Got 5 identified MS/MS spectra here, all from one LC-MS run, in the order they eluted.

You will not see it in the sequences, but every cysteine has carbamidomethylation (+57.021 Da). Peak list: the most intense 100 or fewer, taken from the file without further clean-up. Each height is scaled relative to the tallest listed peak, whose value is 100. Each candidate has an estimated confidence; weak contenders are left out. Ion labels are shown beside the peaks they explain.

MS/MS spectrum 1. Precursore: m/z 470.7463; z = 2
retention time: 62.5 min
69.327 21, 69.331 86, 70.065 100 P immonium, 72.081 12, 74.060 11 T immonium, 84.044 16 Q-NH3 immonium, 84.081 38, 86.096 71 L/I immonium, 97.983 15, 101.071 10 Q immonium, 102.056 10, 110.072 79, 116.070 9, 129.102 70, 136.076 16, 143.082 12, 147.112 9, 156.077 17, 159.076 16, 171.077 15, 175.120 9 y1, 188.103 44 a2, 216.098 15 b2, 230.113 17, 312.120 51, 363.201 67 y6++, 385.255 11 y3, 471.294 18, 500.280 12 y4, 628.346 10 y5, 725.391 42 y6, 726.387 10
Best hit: NTPQDLPR
Estimated confidence: 0.99
Other contenders: none close
Chemical formula: C39H65N13O14
From protein: Uncharacterized protein (CELE_K03B8.6, Q21182)
Taxon: Caenorhabditis elegans
Residues the ladder does not order: N1-T2, L6-P7

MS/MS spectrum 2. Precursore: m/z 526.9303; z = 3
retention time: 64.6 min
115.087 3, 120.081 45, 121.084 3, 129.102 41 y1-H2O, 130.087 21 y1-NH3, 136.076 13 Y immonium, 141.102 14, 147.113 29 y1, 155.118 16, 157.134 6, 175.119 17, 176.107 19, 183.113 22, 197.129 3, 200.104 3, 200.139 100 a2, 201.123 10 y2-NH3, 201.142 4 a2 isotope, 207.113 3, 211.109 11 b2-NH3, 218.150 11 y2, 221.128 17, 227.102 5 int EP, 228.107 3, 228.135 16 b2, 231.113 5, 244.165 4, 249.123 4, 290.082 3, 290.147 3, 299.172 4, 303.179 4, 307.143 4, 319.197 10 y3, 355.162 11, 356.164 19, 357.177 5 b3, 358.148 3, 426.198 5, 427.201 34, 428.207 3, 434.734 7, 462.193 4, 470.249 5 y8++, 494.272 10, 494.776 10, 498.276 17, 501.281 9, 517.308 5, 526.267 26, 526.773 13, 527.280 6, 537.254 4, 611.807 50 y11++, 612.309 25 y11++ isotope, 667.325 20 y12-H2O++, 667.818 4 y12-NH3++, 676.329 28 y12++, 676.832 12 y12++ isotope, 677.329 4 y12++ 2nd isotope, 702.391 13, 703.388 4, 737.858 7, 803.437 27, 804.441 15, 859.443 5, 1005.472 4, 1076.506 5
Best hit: NIEPADREAYTTAK
Estimated confidence: 0.90
Other contenders: none close
Chemical formula: C67H107N19O25
From protein: N-alpha-acetyltransferase daf-31 (daf-31, O61219)
Taxon: Caenorhabditis elegans
Residues the ladder does not order: N1-I2, P4-D6, R7-T11

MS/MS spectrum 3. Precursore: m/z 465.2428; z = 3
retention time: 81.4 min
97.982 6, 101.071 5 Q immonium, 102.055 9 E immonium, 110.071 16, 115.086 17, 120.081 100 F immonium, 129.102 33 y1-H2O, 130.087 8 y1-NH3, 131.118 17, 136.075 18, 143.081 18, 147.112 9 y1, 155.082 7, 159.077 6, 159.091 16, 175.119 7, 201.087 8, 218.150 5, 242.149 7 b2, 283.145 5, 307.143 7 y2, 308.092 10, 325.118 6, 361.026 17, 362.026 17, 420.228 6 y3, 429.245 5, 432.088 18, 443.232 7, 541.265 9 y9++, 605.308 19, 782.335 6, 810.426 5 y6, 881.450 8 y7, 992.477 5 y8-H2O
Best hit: IQAAEADFKLCK
Estimated confidence: 0.99
Other contenders: none close
Chemical formula: C61H100N16O19S
From protein: Small ribosomal subunit protein eS4 (rps-4, Q9N3X2)
Taxon: Caenorhabditis elegans
Residues the ladder does not order: I1-Q2, A4-E5, D7-K9

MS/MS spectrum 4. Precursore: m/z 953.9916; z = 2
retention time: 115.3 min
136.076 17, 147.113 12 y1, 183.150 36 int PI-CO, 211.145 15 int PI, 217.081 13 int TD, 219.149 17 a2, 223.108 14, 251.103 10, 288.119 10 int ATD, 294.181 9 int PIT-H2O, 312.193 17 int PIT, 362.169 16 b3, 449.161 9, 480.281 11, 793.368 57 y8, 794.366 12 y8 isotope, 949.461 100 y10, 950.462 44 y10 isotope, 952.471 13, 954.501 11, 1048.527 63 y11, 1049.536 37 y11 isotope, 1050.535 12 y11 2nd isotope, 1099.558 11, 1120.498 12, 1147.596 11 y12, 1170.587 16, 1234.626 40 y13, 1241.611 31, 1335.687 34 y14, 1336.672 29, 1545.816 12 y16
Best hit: VFDPITSVVGVGNATDSTK
Estimated confidence: 0.90
Other contenders: none close
Chemical formula: C83H135N21O30
From protein: Stomatin-1 (sto-1, Q19200)
Taxon: Caenorhabditis elegans
Residues the ladder does not order: V1-D3, P4-I5, G10-V11, G12-T18

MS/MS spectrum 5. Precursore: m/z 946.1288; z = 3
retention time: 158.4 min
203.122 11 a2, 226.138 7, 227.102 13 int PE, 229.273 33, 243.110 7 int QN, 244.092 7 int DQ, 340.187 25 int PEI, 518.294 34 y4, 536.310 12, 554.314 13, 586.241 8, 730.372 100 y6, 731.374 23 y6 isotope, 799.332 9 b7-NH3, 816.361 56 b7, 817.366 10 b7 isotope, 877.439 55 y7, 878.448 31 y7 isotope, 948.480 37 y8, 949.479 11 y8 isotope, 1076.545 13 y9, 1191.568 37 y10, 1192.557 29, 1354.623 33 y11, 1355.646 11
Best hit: MVDEQNVPEILTLYDQAFPDLTER
Estimated confidence: 0.90
Other contenders: none close
Chemical formula: C125H194N30O43S
From protein: Eukaryotic translation initiation factor 3 subunit L (eif-3.L, Q95QW0)
Taxon: Caenorhabditis elegans
Residues the ladder does not order: M1-V7, P8-L13, P19-D20, L21-R24

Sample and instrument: The sample under study is from Caenorhabditis elegans. Recorded for this sample: material: whole animals, neuronal proteins labelled by TurboID; genotype: pkc-1(nj3) loss of function; pan-neuronal TurboID; time: young adult; extract: streptavidin-enriched proteins, total peptides. Protease used: trypsin. Note that the data were acquired on Q Exactive HF with HCD fragmentation.